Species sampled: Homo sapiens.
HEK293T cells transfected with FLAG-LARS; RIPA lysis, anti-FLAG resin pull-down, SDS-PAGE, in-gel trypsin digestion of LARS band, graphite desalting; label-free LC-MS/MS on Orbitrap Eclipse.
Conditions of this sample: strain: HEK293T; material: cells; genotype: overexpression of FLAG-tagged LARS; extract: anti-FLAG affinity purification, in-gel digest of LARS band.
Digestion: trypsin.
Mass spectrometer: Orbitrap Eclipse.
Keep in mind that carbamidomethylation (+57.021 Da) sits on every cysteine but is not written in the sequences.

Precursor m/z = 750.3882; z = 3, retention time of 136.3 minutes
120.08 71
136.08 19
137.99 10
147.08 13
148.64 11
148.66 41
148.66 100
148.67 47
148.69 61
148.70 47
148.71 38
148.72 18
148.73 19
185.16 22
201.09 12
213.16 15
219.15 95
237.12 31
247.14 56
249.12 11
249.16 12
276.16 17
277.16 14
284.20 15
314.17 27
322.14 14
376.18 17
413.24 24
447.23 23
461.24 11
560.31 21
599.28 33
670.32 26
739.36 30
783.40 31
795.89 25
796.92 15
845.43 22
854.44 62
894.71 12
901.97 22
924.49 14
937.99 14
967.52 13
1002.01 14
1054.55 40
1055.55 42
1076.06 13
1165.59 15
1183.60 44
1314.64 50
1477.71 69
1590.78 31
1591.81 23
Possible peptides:
  VFEALVIYMESLALAHADEK, probability 99%
Monoisotopic mass: 2248.1450 Da
Explained intensity: 65%
Bonds covered: 15 of 19
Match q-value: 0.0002
Protein's organism: Homo sapiens
Fragment ions:
a2	219.15
immonium F	120.08
y13	1477.71
y8	854.44
b2	247.14
y12	1314.64
y11	1183.60
y10 13C	1055.55
y10	1054.55
y5	599.28
y7	783.40
y14	1590.78
y13++	739.36
int. EAL	314.17
y6	670.32
y14++	795.89
int. EALV	413.24
b4	447.23
y16++	901.97
int. LV-CO	185.16
y15++	845.43
b5	560.31
immonium Y	136.08
y2	276.16
b3	376.18
y11-H2O	1165.59
int. ALV	284.20
int. LV	213.16
y18++	1002.01
int. IY	277.16
y9	967.52
int. IY-CO	249.16
int. EA	201.09
int. FEAL	461.24